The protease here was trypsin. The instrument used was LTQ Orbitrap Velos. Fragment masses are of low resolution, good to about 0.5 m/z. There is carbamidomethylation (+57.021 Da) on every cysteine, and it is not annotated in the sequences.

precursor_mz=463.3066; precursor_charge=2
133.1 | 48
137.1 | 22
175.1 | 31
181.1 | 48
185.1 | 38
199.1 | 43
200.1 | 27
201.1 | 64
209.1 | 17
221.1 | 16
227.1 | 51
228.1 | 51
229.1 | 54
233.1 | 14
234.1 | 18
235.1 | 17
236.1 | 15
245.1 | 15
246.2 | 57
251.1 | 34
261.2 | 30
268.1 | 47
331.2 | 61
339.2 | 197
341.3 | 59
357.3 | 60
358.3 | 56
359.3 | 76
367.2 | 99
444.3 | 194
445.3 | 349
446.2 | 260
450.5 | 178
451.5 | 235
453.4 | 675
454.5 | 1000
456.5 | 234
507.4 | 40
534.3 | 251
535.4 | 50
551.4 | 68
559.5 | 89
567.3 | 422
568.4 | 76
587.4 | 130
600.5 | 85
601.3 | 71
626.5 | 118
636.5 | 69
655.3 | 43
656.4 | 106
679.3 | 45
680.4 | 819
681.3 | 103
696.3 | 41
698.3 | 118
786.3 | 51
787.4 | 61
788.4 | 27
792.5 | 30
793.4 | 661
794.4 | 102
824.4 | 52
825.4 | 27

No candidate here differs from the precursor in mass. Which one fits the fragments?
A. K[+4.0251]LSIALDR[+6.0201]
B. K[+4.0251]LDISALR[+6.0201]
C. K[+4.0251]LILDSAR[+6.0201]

Selected: C, K[+4.0251]LILDSAR[+6.0201]. Matched b and y fragment ions: 5 for A, 5 for B and 10 for C.

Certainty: 99%
Peak annotations: 181.1 [y1], 229.1 [b2-NH3], 246.2 [b2], 331.2 [a3], 339.2 [y3], 341.3 [b3-H2O], 359.3 [b3], 444.3 [a4], 454.5 [p-H2O²⁺], 567.3 [y5], 568.4 [y5 isotope], 587.4 [b5], 656.4 [b6-H2O], 680.4 [y6], 681.3 [y6 isotope], 793.4 [y7], 794.4 [y7 isotope]